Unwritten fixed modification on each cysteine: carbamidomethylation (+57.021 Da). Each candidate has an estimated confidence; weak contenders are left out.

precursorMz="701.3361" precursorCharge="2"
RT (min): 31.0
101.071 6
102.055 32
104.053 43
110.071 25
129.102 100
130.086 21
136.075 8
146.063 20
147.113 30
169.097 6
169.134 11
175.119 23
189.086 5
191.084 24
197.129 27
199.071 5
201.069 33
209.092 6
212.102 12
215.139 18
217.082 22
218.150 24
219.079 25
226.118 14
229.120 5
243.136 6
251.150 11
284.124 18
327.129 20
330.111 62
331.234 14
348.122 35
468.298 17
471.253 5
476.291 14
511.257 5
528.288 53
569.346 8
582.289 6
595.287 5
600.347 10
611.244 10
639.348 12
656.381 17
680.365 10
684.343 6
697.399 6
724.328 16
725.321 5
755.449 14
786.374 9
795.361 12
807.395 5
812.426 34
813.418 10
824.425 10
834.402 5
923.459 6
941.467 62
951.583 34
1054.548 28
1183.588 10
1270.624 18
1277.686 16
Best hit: MSEIEDQTHLAK (prob. 99%)
Modified residues: none; Chemical formula: C58H96N16O22S; Calculated mass: 1400.6606 Da; Protein match: Band 7 domain-containing protein (DPMN_035263, A0A9D4M980); Residues: 259-270; Species: Dreissena polymorpha; Order taken from the database: none
Peak assignments: {"immonium Q": 101.071, "immonium E": 102.055, "immonium M": 104.053, "immonium H": 110.071, "y1-H2O": 129.102, "y1-NH3": 130.086, "y1": 147.113, "int. SE-CO": 189.086, "a2": 191.084, "int. SE-H2O": 199.071, "b2-H2O": 201.069, "int. SE": 217.082, "y2": 218.150, "b2": 219.079, "int. HL": 251.150, "b3-H2O": 330.111, "y3": 331.234, "b3": 348.122, "y4": 468.298, "y5": 569.346, "y6-NH3": 680.365, "y6": 697.399, "y7": 812.426, "y8-H2O": 923.459, "y8": 941.467, "y9": 1054.548, "y10": 1183.588, "y11": 1270.624}
Apparently also in the isolation window: KNPADLGQPNDPVVKPGAQR (3+, m/z 701.04): y1 175.119, y5 528.288, b6 639.348, y6 656.381, y7 755.449, b8 824.425

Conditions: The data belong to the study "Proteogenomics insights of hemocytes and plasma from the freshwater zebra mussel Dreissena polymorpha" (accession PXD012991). Species: Dreissena polymorpha. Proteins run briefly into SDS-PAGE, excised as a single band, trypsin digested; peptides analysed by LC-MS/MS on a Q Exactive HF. Proteins were cut into peptides with trypsin.